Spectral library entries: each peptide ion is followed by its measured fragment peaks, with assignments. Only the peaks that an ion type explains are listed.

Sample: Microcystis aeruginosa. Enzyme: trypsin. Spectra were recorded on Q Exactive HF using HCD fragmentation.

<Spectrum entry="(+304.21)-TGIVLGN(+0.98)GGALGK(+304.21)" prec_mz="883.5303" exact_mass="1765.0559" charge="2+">
<Mz>305.210 406.257 445.268 451.315 463.278 508.337 548.368 576.363 621.421 647.438 675.434 788.516 806.499 960.562 978.546 1074.603 1091.626 1145.638 1190.711</Mz>
<RelativeIntensity>63.9 29.7 19.7 88.3 67.0 52.4 70.0 100.0 19.5 14.0 71.1 44.3 53.3 40.4 33.0 10.9 20.3 17.2 13.1</RelativeIntensity>
<ion>"intact tag" "b1" "b2-H2O" "y1" "b2" "y2" "a3" "b3" "y3" "a4" "b4" "b5" "y6" "b7" "y8" "b9" "y9" "b10" "y10"</ion>
</Spectrum>
Est. probability: 0.99

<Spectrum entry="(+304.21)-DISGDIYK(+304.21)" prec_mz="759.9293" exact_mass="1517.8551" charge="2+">
<Mz>136.076 260.087 373.172 420.236 451.316 505.322 533.322 602.339 614.379 620.350 727.460 792.400 899.502 905.484 986.546 1040.558 1068.549 1099.613</Mz>
<RelativeIntensity>13.0 2.2 2.0 100.0 29.7 2.2 17.0 4.0 11.4 8.1 8.8 57.6 3.7 16.6 8.3 2.1 10.7 6.1</RelativeIntensity>
<ion>"imm. Y" "int SGD" "int ISGD" "b1" "y1" "a2" "b2" "b3-H2O" "y2" "b3" "y3" "b5" "y5" "b6" "y6" "a7" "b7" "y7"</ion>
</Spectrum>
Est. probability: 0.99

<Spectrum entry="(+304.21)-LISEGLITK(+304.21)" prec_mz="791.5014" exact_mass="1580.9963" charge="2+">
<Mz>274.102 305.208 387.188 390.298 418.293 451.315 503.382 531.377 552.362 600.397 618.410 665.444 719.457 747.449 804.472 835.552 889.563 917.554 964.586 1002.640 1030.641 1051.622 1164.708</Mz>
<RelativeIntensity>5.2 26.2 7.0 14.0 100.0 29.0 7.6 35.4 27.6 5.1 5.7 11.2 1.8 8.7 21.4 10.0 7.4 22.2 3.0 1.8 8.0 13.8 10.9</RelativeIntensity>
<ion>"int SEG" "intact tag" "int ISEG" "a1" "b1" "y1" "a2" "b2" "y2" "b3-H2O" "b3" "y3" "a4" "b4" "b5" "y5" "a6" "b6" "y6" "a7" "b7" "y7" "y8"</ion>
</Spectrum>
Est. probability: 0.99